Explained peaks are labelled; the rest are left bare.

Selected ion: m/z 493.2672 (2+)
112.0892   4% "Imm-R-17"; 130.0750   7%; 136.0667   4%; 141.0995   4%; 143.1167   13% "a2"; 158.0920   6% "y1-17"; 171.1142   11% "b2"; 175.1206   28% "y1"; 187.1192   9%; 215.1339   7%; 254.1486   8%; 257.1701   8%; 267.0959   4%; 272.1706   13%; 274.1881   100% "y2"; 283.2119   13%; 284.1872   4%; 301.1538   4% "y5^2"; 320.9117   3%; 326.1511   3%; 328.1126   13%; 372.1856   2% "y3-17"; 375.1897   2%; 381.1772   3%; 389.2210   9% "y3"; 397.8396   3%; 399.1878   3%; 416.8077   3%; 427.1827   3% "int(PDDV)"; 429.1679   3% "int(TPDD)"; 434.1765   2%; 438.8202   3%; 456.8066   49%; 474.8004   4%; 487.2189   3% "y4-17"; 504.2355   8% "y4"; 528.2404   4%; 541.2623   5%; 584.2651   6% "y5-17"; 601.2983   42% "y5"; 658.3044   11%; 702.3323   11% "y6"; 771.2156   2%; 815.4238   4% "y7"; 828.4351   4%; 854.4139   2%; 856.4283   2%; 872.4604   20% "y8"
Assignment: LGLTPDDVR, probability 99%
Calculated monoisotopic mass: 984.5240 Da
Matched intensity: 58%
Order taken from the database: none

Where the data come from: The biological material was derived from Corynebacterium glutamicum ATCC 13032. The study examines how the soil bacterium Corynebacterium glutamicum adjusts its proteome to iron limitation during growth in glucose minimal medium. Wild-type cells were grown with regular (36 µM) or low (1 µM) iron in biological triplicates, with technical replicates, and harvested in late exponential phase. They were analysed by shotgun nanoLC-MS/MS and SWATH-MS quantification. The sample: strain: ATCC 13032; genotype: wild type; material: cells; medium: glucose minimal medium; time: late exponential phase; treatment: regular iron; dose: 36 µM iron. Protease: trypsin. MS/MS acquired on TripleTOF 6600.